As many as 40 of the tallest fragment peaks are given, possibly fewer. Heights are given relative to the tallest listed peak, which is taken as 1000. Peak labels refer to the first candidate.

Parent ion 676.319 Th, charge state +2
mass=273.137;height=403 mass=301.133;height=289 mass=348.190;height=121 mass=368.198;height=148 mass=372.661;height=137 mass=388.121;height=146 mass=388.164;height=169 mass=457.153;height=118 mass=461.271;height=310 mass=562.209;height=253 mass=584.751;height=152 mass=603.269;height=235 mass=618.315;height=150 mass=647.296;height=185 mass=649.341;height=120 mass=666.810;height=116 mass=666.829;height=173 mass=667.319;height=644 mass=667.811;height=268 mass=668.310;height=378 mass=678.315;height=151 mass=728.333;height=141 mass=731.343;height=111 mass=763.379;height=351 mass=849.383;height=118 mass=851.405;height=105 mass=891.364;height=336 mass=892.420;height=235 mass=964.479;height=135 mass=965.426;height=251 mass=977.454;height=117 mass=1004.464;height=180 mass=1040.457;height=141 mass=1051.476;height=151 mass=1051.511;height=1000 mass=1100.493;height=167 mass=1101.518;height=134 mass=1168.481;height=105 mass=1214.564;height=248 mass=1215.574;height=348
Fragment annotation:
| m/z | ion |
|---|---|
| 348.190 | y3 |
| 461.271 | y4 |
| 964.479 | y8 |
| 1051.511 | y9 |
| 1214.564 | y10 |
| 301.133 | b2 |
| 388.164 | b3 |
| 562.209 | b4 |
| 891.364 | b7 |
| 1004.464 | b8 |
| 603.269 | b10++ |
| 372.661 | b6-H2O++ |
| 1100.493 | b9-H2O |
| 273.137 | a2 |
| 667.319 | parent-H2O++ |
| 667.811 | parent-NH3++ |
| 668.310 | parent-NH3++ isotope |
| 1215.574 | y10 isotope |
Putative peptide: HYSC(pam)ISELNSK (confidence 99%)
Formula: C57H90N16O20S; Monoisotopic mass: 1350.6238 Da; Matched intensity: 62%; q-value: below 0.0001; Protein match: Syndetin (VPS50, Q96JG6); Position in protein: 215-225; Precursor neutral mass: 1350.623 Da

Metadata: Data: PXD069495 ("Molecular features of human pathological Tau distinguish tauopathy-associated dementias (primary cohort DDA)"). The biological source of the sample is Homo sapiens. The sample: material: cerebral cortex; clinical group: Alzheimer disease; extract: sarkosyl-insoluble fraction. Proteolysis: trypsin. Data were collected on timsTOF Pro.